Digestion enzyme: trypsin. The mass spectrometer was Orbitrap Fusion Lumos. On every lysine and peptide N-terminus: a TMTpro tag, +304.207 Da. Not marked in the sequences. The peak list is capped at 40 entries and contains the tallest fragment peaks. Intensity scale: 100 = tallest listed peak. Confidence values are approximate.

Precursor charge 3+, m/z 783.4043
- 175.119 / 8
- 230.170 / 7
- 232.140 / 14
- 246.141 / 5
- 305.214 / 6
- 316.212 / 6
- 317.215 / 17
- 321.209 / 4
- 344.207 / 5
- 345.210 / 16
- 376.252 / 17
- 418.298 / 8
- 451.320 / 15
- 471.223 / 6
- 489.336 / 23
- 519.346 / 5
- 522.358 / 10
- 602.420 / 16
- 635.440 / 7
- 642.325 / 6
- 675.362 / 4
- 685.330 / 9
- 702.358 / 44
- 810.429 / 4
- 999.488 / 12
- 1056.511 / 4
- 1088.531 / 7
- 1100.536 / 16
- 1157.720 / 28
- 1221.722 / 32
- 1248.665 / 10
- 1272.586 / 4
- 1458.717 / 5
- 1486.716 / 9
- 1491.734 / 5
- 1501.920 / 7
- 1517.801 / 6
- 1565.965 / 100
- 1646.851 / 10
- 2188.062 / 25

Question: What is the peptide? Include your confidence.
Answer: LTWSQRGDTPAEPPFEGR
Certainty: 0.99

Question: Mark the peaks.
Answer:
175.119,y1+
232.140,y2+
305.214,tag ion
418.298,b1+
471.223,EPPF internal
519.346,b2+
675.362,b9++
685.330,y6-NH3+
702.358,y6+
999.488,y9+
1100.536,y10+
1248.665,b8+
1272.586,y12+
1517.801,b11+
1646.851,b12+

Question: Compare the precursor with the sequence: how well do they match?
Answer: The deviation from the calculated m/z of 783.4033 is +1.2 ppm.